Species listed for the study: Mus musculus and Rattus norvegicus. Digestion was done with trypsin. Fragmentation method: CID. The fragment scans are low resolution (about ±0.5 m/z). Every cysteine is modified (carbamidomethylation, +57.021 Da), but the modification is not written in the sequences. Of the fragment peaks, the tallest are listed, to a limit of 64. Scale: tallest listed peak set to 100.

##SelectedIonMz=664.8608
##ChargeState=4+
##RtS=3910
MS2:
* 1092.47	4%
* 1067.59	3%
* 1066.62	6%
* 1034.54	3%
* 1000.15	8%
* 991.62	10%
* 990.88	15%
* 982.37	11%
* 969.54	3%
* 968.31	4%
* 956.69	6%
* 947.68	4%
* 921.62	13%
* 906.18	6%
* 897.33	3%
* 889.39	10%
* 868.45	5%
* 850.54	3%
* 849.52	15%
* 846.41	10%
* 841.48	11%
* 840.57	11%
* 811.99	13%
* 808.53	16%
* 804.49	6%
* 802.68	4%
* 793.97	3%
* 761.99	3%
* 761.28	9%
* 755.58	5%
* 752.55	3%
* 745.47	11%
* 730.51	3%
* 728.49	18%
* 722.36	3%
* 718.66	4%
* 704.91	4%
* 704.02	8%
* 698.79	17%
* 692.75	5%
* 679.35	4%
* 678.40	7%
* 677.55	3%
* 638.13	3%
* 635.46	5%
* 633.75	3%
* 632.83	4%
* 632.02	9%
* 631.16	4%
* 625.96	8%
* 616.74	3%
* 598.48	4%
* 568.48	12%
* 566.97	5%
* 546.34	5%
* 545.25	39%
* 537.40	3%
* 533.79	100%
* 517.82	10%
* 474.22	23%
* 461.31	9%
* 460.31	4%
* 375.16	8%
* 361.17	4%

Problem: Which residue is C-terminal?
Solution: R (arginine).

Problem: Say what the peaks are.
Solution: 375.16 y3 +EAR, 474.22 y4 +V, 545.25 y5 +A, 745.47 y7 +SL, 846.41 y8 +T, 761.28 y14^2, 811.99 y15^2 +T, 868.45 y16^2 +L, 808.53 b8, 921.62 b9 +I, 461.31 b9^2, 1034.54 b10 +L, 517.82 b10^2, 568.48 b11^2 +T, 625.96 b12^2 +D, 849.52 b16^2, 1000.15 b19^2 +LTS, 840.57 b16-H2O^2, 990.88 b19-H2O^2, 546.34 y5 isotope

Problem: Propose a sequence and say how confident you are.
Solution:
#1 TAVKPTPIILTDQGM(+15.99)DLTSLAVEAR (prob. 0.99)

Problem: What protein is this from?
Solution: Protein bassoon (Bsn, O88737, Mus musculus), residues 1673 to 1697; it is shared, with other genes numbering 1.

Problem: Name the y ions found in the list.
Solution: y3, y4, y5, y7, y8, y14, y15 and y16.

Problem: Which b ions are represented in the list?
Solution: b8, b9, b10, b11, b12, b16 and b19.

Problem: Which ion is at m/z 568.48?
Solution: It is b11^2 at m/z 568.48: the first 11 residues (TAVKPTPIILT), charge 2+.